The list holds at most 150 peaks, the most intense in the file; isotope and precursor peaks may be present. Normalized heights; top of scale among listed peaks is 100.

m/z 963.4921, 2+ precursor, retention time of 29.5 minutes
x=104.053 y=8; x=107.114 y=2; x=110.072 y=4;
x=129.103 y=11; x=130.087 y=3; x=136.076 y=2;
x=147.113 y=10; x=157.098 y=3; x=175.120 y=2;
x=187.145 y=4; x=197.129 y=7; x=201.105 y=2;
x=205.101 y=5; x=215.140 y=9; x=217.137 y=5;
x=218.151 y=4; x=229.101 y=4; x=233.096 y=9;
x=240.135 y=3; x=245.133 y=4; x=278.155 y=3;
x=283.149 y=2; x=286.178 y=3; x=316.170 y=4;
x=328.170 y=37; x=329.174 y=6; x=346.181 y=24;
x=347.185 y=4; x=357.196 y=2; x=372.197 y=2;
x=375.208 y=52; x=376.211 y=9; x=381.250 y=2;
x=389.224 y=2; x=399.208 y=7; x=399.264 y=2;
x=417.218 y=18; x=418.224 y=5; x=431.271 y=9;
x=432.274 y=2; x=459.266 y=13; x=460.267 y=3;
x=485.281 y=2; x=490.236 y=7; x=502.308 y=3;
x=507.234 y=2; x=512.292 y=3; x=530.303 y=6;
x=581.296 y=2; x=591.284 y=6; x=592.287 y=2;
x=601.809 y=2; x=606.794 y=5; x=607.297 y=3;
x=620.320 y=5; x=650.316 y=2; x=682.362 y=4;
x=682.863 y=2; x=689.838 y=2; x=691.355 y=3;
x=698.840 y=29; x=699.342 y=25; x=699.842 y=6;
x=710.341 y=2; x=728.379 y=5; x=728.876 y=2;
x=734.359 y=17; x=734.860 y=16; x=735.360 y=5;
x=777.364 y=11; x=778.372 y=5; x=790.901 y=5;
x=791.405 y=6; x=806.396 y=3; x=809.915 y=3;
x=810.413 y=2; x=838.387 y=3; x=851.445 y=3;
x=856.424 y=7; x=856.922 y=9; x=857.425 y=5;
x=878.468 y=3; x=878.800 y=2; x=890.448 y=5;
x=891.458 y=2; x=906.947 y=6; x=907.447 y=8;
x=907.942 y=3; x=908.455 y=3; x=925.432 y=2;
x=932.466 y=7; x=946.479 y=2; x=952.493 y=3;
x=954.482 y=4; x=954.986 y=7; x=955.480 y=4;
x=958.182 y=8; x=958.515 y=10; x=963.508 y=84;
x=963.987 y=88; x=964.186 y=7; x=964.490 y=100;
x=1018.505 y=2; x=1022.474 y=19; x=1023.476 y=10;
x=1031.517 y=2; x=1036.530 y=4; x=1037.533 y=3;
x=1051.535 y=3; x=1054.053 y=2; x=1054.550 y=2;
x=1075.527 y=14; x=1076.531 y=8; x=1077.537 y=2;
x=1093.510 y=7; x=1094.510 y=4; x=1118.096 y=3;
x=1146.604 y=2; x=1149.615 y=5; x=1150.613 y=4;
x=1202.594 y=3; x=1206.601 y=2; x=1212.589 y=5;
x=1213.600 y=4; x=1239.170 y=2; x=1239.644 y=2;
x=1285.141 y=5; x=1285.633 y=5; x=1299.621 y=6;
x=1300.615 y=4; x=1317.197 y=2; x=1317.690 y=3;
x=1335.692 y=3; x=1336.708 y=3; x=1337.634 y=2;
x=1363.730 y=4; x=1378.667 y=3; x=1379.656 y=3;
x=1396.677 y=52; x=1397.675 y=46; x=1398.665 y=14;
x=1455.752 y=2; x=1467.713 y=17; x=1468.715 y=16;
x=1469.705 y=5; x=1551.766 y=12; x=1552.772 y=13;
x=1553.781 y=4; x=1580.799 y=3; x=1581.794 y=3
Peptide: ITMIAPSHGQIWTDPMK (prob. 0.99)
Chemical formula: C86H136N22O24S2; Share of listed intensity explained: 60%; Bond coverage: 16 of 16
Peak annotations: {"147.113": "y1 +K", "278.155": "y2 +M", "375.208": "y3 +P", "490.236": "y4 +D", "591.284": "y5 +T", "777.364": "y6 +W", "890.448": "y7 +I", "1018.505": "y8 +Q", "1075.527": "y9 +G", "1212.589": "y10 +H", "606.794": "y10 2+", "1299.621": "y11 +S", "650.316": "y11 2+", "1396.677": "y12 +P", "698.840": "y12 2+", "1467.713": "y13 +A", "734.359": "y13 2+", "1580.799": "y14 +I", "790.901": "y14 2+", "856.424": "y15 2+ +M", "906.947": "y16 2+ +T", "215.140": "b2 +IT", "346.181": "b3 +M", "459.266": "b4 +I", "530.303": "b5 +A", "851.445": "b8 +PSH", "1036.530": "b10 +GQ", "1149.615": "b11 +I", "1335.692": "b12 +W", "1551.766": "b14 +TD", "129.103": "y1-H2O", "130.087": "y1-NH3", "357.196": "y3-H2O", "1378.667": "y12-H2O", "1379.656": "y12-NH3", "689.838": "y12-H2O 2+", "197.129": "b2-H2O", "328.170": "b3-H2O", "512.292": "b5-H2O", "417.218": "b8-H2O 2+", "187.145": "a2", "431.271": "a4", "502.308": "a5", "954.482": "precursor-H2O 2+", "201.105": "int PM-CO", "205.101": "int TM-CO", "217.137": "int MI-CO", "229.101": "int PM", "233.096": "int TM", "245.133": "int MI", "316.170": "int MIA", "507.234": "int PSHGQ", "620.320": "int PSHGQI", "104.053": "Imm-M", "110.072": "Imm-H", "329.174": "b3-H2O M+1", "347.185": "b3 M+1", "376.211": "y3 M+1", "432.274": "a4 M+1", "460.267": "b4 M+1", "592.287": "y5 M+1", "607.297": "y10 2+ M+1", "699.342": "y12 2+ M+1", "699.842": "y12 2+ M+2", "734.860": "y13 2+ M+1", "735.360": "y13 2+ M+2", "778.372": "y6 M+1", "791.405": "y14 2+ M+1", "856.922": "y15 2+ M+1", "857.425": "y15 2+ M+2", "891.458": "y7 M+1", "907.447": "y16 2+ M+1", "907.942": "y16 2+ M+2", "954.986": "precursor-H2O 2+ M+1", "955.480": "precursor-H2O 2+ M+2", "1037.533": "b10 M+1", "1076.531": "y9 M+1", "1077.537": "y9 M+2", "1150.613": "b11 M+1", "1213.600": "y10 M+1", "1300.615": "y11 M+1", "1397.675": "y12 M+1", "1468.715": "y13 M+1", "1552.772": "b14 M+1", "1553.781": "b14 M+2", "1581.794": "y14 M+1"}

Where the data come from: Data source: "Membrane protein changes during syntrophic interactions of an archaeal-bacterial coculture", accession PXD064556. Organisms in this study: Nitratidesulfovibrio vulgaris str. Hildenborough and Methanococcus maripaludis S2. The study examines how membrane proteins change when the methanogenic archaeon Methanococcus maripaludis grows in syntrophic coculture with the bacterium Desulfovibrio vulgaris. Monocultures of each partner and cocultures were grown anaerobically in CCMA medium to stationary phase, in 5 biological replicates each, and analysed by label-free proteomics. Recorded for this sample: material: whole cells; medium: CCMA medium, anaerobic, 37 °C; time: stationary phase. The protease here was trypsin. The fragmentation method was HCD, and the measurements were made on Orbitrap Exploris 480.